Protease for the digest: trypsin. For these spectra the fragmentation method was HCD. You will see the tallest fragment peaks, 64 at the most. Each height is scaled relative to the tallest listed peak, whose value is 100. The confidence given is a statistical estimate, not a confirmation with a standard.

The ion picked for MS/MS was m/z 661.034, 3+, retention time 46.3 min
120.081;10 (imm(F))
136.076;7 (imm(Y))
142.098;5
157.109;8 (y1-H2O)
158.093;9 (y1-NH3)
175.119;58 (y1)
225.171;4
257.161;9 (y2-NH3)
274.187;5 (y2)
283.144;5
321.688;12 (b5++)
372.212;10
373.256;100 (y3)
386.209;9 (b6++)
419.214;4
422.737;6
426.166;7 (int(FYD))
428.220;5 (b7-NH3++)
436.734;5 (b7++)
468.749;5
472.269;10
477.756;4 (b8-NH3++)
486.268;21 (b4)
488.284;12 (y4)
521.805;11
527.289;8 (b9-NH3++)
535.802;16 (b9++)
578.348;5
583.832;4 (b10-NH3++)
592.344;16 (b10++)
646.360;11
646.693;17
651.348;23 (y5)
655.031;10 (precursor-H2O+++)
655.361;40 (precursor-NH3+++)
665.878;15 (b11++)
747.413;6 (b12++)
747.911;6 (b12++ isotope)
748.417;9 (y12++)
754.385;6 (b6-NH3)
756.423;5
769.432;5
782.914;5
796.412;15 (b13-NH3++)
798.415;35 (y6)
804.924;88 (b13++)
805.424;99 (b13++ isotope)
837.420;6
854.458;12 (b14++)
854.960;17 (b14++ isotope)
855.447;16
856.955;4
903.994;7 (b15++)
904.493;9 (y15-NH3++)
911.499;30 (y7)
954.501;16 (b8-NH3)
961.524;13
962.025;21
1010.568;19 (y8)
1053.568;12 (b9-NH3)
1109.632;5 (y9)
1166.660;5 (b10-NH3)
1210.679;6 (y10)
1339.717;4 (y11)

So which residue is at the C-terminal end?
The residue is arginine (R).

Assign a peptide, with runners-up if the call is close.
1) RLSERETVVIFYDVVR - firm, 99%

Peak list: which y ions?
y1, y2, y3, y4, y5, y6, y7, y8, y9, y10, y11 and y12.

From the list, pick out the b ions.
b4, b5, b6, b7, b9, b10, b11, b12, b13, b14 and b15.